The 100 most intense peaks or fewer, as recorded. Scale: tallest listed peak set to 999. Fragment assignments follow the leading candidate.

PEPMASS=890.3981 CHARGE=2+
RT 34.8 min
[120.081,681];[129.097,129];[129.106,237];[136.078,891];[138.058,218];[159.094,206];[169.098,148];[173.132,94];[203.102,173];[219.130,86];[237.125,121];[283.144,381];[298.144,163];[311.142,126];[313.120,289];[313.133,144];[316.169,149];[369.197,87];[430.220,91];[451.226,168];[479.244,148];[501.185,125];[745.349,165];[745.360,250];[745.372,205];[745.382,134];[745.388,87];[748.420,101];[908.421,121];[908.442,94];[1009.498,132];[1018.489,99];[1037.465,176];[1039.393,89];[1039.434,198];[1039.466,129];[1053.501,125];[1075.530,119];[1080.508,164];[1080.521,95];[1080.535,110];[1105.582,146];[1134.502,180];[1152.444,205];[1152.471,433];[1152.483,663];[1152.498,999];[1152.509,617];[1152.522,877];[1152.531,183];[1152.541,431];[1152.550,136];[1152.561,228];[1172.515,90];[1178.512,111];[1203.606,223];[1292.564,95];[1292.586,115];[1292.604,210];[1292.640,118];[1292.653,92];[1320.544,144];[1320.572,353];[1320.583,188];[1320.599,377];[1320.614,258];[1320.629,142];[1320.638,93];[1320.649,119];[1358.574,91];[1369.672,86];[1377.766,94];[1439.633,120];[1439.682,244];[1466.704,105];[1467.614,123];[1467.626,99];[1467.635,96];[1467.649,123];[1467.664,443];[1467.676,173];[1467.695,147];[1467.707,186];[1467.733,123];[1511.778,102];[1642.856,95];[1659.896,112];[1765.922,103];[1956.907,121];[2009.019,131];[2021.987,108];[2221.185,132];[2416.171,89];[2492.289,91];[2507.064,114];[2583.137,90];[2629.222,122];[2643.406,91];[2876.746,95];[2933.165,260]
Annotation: 313.120 -> y2 +YM, 745.360 -> b6, 908.421 -> b7 +Y, 1037.465 -> b8 +E, 1152.498 -> b9 +D, 1320.583 -> b11 +PA, 1467.649 -> b12 +F, 1292.586 -> a11, 316.169 -> PAF internal, 430.220 -> SWR internal, 120.081 -> imm(F), 136.078 -> imm(Y), 159.094 -> imm(W)
Top hit: ISWRSDYEDPAFYM
Assignment confidence: probable, 90%
Molecular formula: C82H110N18O25S; Mass error: +11.6 ppm; Backbone bonds with an ion: 6 of 13; From protein: Interleukin-21 receptor (IL21R, Q9HBE5); Position in protein: 136-149; Neutral mass: 1778.782 Da; Order not shown by the fragments: I1-D6, P10-A11, Y13-M14

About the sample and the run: Organism of origin: Homo sapiens. The sample: run type: fraction series; strain: IHW09063; material: HLA-homozygous B lymphoblastoid cells; medium: RPMI with 15% fetal bovine serum and sodium pyruvate; extract: HLA-DQ-bound peptides (SPVL3 antibody affinity eluate); fraction: RP-HPLC fraction 25. These peptides were analyzed without prior protease digestion. The instrument in this experiment was TripleTOF 5600.